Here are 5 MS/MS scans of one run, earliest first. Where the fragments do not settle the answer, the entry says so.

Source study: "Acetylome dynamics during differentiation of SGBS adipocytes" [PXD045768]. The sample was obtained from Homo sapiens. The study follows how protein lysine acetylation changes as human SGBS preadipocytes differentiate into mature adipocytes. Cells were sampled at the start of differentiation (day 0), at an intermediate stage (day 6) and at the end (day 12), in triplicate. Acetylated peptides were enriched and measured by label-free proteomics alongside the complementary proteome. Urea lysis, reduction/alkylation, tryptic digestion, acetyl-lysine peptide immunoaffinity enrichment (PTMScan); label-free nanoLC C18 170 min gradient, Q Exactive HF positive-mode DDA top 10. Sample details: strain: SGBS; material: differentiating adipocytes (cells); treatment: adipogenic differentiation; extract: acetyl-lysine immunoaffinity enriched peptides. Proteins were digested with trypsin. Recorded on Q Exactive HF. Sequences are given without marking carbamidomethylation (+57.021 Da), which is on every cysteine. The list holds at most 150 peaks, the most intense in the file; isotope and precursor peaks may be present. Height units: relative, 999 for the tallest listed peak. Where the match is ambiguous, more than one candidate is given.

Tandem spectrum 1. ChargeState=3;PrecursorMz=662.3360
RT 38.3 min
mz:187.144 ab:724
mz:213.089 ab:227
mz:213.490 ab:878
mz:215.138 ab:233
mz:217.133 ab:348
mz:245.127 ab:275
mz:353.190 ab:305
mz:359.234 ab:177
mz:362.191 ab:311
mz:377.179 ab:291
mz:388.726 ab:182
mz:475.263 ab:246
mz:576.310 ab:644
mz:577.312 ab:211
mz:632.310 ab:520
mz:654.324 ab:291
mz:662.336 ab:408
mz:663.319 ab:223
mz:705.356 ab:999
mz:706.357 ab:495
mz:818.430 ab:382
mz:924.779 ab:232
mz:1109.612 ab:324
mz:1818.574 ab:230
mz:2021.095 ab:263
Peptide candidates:
- HLNSK(+42.01)TVGQCLETTAQR: 0.70
- (+42.01)-HLNSKTVGQCLETTAQR: 0.20
Localization is not certain.
Ion assignments, assuming the first:
353.190: b6-H2O^2
362.191: b6^2
475.263: y4
576.310: y5
577.312: y5 13C
632.310: b11-NH3^2
662.336: precursor^3
705.356: y6
706.357: y6 13C
818.430: y7

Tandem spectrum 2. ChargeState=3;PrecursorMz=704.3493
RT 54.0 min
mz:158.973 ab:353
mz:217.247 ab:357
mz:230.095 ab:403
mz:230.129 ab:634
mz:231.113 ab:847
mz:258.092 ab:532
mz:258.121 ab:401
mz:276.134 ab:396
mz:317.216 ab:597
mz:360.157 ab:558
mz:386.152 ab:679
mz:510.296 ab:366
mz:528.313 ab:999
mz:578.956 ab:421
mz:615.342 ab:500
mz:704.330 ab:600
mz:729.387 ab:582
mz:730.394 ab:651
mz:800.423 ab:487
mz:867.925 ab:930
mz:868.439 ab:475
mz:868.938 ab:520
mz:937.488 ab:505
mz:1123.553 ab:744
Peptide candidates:
- QFTPCQLLADHANSPNK(+42.01)K: 0.98
Bonds covered: 9 of 17
Order not fixed by the main ion series: Q1-F2, P4-L8, A9-D10, P15-N16, K17-K18
Ion assignments:
230.095: int. PC-CO
258.092: int. PC
258.121: b2-H2O
276.134: b2
317.216: y2
360.157: b3-NH3
528.313: y4
578.956: y15^3
615.342: y5
729.387: y6
730.394: y13-H2O^2
800.423: y7
867.925: y15^2
937.488: y8
1123.553: y10

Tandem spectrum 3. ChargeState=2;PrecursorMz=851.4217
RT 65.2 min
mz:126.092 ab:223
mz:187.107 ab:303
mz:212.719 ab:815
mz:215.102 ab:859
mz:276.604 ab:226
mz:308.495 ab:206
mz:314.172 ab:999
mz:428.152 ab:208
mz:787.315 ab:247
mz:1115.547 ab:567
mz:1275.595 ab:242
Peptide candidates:
- DVVICPDASLEDAK(+42.01)K: 0.85
- DVVICPDASLEDAKK(+42.01): 0.05
Localization is not certain.
Bonds covered: 4 of 14
Order not fixed by the main ion series: D1-V2, P6-K15
Ion assignments, assuming the first:
126.092: K(ac)-NH3 immonium
187.107: a2
215.102: b2
314.172: b3
1115.547: y10
1275.595: y11

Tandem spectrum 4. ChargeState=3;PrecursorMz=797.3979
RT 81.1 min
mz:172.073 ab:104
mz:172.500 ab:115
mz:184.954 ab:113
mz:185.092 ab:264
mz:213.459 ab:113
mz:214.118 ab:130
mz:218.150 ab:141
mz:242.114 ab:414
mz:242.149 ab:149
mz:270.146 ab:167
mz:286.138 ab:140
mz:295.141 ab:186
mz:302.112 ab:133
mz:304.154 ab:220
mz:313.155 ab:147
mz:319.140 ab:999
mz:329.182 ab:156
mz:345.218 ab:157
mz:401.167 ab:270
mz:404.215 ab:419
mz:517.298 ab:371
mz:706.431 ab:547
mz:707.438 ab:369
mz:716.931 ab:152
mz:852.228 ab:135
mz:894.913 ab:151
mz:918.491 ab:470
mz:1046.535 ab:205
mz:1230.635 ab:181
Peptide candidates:
- NGFIQSLK(+42.01)DDPSQSTNVLGEAK: 0.90
Bonds covered: 7 of 21
Order not fixed by the main ion series: N1-G2, I4-D10, P11-Q13, S14-V17, G19-E20, A21-K22
Ion assignments:
172.073: b2
185.092: int. PS
214.118: int. NV
218.150: y2
242.149: int. IQ
286.138: int. K(+42.01)D
302.112: b3-NH3
319.140: b3
329.182: y3-H2O
401.167: int. K(+42.01)DD
404.215: y4
517.298: y5
918.491: y9
1230.635: y12

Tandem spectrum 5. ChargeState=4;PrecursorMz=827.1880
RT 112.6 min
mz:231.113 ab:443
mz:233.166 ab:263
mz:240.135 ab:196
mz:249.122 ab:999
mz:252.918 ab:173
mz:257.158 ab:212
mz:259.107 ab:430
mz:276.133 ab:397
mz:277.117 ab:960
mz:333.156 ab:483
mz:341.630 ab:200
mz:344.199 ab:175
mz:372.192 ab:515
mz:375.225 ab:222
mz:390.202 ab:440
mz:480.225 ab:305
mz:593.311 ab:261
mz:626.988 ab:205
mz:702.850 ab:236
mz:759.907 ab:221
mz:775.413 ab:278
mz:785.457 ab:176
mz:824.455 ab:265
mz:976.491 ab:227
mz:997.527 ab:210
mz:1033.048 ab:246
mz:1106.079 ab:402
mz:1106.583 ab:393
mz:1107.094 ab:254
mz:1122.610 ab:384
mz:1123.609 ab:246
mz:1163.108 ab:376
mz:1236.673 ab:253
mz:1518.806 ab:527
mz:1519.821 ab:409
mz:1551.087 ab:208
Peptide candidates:
- EFLLGFQFIFASMQKPEGLPHISDVVLDK: 0.90
Bonds covered: 7 of 28
Order not fixed by the main ion series: E1-F2, L4-I9, F10-K15, P16-L19, P20-I22, S23-V26, L27-K29
Ion assignments:
249.122: a2
257.158: int. QK
259.107: b2-H2O
276.133: int. FQ
277.117: b2
333.156: int. GFQ
372.192: b3-H2O
375.225: y3
390.202: b3
480.225: int. GFQF
759.907: y14^2
775.413: y7
1106.079: y20^2
1106.583: y20^2 13C
1107.094: y20^2 13C2
1122.610: y10
1123.609: y10 13C
1518.806: y14
1519.821: y14 13C